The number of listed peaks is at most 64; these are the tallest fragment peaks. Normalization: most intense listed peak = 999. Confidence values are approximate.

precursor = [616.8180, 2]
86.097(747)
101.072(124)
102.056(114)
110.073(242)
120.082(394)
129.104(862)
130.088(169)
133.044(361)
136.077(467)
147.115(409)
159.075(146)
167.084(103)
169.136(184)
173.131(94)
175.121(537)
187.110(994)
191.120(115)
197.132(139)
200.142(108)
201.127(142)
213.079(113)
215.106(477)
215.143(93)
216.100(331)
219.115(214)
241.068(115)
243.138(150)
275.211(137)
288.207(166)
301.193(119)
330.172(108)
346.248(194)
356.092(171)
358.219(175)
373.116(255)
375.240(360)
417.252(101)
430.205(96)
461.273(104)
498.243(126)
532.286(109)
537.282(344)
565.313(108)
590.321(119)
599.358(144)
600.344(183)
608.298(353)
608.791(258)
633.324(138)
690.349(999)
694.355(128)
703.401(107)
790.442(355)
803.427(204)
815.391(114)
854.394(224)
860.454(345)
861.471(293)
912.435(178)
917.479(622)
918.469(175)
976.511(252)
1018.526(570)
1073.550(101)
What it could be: {"DVTGGLGTDELR": 0.99}
Theoretical neutral mass: 1231.6044 Da | Precursor mass error: +13.8 ppm | Matched intensity: 42% | Backbone bonds with an ion: 10 of 11 | Organism: Homo sapiens | Specificity: one end was not made by the enzyme | Residues the ladder does not order: D1-V2
What each peak is: 86.10 = immonium L/I, 102.06 = immonium E, 175.12 = y1, 187.11 = a2, 215.11 = b2, 216.10 = int. TGG, 288.21 = y2, 417.25 = y3, 430.21 = b5, 532.29 = y4, 608.30 = precursor-NH3^2, 633.32 = y5, 690.35 = y6, 803.43 = y7, 860.45 = y8, 917.48 = y9, 1018.53 = y10

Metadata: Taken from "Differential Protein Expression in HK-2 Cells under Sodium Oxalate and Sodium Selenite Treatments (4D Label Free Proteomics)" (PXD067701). Sample from Homo sapiens. enzyme=trypsin. The instrument in this experiment was Q Exactive; ions were fragmented by HCD.